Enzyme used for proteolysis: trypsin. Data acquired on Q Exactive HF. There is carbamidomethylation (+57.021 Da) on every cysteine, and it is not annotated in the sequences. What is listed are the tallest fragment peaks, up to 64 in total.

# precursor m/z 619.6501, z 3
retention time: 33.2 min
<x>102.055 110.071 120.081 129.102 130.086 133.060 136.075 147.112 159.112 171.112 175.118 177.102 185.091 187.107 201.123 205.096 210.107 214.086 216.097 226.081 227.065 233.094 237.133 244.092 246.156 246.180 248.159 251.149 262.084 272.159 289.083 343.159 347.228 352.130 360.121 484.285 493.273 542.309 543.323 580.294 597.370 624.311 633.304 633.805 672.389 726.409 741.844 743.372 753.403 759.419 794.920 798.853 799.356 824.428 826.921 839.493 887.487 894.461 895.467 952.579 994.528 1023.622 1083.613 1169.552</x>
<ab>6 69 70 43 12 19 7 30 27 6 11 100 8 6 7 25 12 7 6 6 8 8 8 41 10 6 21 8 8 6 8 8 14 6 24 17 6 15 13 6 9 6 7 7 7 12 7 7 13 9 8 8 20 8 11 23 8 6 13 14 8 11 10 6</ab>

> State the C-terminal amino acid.
Lysine, written K.

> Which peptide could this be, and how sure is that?
GFM[Oxidation]NSSGHAILEIHVTK [very high, 99%]

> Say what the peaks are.
177.102: a2, 120.081: imm. F, 110.071: imm. H, 129.102: y1-H2O, 147.112: y1, 205.096: b2, 839.493: y7, 248.159: y2, 484.285: y4, 347.228: y3, 952.579: y8, 753.403: y14++, 726.409: y6, 130.086: y1-NH3, 826.921: y15++, 1023.622: y9, 597.370: y5, 262.084: internal M[Oxidation]N, 237.133: internal HV, 794.920: y15-CH4SO++, 251.149: internal IH, 201.123: internal VT, 493.273: internal LEIH, 352.130: b3, 102.055: imm. E

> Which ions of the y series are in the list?
y1, y2, y3, y4, y5, y6, y7, y8, y9, y14 and y15.

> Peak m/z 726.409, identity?
What appears at m/z 726.409 is y6, namely the last 6 residues (EIHVTK), charge 1+.

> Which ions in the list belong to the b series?
b2 and b3.

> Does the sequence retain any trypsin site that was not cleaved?
Missed sites: 0.